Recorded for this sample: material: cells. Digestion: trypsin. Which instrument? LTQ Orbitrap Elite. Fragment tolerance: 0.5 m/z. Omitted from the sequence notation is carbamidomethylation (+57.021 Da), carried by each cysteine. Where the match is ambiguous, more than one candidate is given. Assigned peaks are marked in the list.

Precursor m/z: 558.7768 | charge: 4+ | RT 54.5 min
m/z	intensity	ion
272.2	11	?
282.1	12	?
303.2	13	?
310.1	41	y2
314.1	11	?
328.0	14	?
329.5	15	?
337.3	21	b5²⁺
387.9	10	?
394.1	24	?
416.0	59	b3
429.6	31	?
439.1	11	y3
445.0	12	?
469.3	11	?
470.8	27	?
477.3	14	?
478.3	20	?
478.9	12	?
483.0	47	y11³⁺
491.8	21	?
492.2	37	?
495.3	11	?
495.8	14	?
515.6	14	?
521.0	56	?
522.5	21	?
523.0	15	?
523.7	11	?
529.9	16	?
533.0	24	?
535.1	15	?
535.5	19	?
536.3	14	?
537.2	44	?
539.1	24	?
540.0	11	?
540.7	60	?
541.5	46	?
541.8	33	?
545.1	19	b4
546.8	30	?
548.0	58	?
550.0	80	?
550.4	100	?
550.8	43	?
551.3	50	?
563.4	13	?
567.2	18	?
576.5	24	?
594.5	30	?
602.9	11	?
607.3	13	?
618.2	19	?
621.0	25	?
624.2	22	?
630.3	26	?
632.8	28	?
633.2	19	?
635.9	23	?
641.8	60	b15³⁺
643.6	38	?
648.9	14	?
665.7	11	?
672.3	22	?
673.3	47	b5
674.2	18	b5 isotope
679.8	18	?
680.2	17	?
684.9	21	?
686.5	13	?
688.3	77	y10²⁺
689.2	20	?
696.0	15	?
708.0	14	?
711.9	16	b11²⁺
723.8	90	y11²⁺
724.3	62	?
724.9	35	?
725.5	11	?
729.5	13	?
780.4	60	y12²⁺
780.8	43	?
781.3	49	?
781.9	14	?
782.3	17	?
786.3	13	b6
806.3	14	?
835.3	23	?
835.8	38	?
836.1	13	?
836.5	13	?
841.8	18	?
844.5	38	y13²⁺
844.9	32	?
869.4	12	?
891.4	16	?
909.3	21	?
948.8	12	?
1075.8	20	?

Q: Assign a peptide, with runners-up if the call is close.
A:
1. RCVEQLANWHKELEEYK | near certain

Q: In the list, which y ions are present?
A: y2, y3, y10, y11, y12 and y13.

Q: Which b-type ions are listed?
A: b3, b4, b5, b6, b11 and b15.

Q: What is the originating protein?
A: Alpha-galactosidase (melA, P06720), residues 298 to 314.

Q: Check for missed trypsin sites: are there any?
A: The enzyme failed to cut after R1 and K11, giving a count of 2.